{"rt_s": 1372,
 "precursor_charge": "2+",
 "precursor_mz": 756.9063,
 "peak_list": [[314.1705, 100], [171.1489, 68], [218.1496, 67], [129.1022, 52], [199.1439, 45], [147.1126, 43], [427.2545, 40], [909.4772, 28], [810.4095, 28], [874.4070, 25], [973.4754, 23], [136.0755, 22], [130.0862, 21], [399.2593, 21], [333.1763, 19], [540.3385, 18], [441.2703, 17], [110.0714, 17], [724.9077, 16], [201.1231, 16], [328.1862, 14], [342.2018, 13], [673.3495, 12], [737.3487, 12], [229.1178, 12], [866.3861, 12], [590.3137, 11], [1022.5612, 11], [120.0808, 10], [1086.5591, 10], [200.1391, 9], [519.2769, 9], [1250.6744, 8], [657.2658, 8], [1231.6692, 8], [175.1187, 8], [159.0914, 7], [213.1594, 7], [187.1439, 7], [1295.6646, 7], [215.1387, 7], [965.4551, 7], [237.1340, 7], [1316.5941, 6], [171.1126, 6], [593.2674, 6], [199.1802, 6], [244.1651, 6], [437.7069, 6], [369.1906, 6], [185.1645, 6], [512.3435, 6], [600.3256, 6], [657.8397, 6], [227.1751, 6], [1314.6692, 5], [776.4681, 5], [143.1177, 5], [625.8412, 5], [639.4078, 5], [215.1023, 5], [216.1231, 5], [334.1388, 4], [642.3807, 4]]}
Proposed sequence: VVDLIVHM[+15.9949]ASVDAK (0.99)
Calculated mass: 1511.8018 Da | Share of listed intensity explained: 86% | Cleavages seen: 11 of 13 | Source protein: Glyceraldehyde-3-phosphate dehydrogenase (Cthe_0137, A3DBP9) | Location: 323-336 | Measured neutral mass: 1511.798 Da | Residues the ladder does not order: S10-V11
Interpreted peaks:
147.1126: y1
218.1496: y2
333.1763: y3
519.2769: y5
590.3137: y6
737.3487: y7
874.4070: y8
437.7069: y8++
973.4754: y9
1086.5591: y10
600.3256: y11++
1314.6692: y12
657.8397: y12++
199.1439: b2
314.1705: b3
427.2545: b4
540.3385: b5
639.4078: b6
776.4681: b7
1295.6646: b12
129.1022: y1-H2O
130.0862: y1-NH3
200.1391: y2-H2O
201.1231: y2-NH3
673.3495: y7-CH4SO
810.4095: y8-CH4SO
909.4772: y9-CH4SO
1022.5612: y10-CH4SO
1250.6744: y12-CH4SO
625.8412: y12-CH4SO++
1231.6692: b12-CH4SO
171.1489: a2
399.2593: a4
512.3435: a5
724.9077: p-CH4SO++
185.1645: internal-IV-CO
199.1802: internal-LI-CO
213.1594: internal-IV
215.1023: internal-VD
227.1751: internal-LI
229.1178: internal-DL
237.1340: internal-VH
328.1862: internal-VDL
342.2018: internal-DLI
441.2703: internal-VDLI
110.0714: immonium H

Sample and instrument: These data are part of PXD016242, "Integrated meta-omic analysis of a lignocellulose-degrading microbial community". Experimental condition: organism: SEM1b microbial consortium (Ruminiclostridium thermocellum, Coprothermobacter proteolyticus, Methanothermobacter thermautotrophicus and others); material: cells from culture; medium: spruce cellulose medium; time: 13 h. Proteins were subjected to digestion with trypsin. Spectra from Q Exactive, fragmentation method HCD.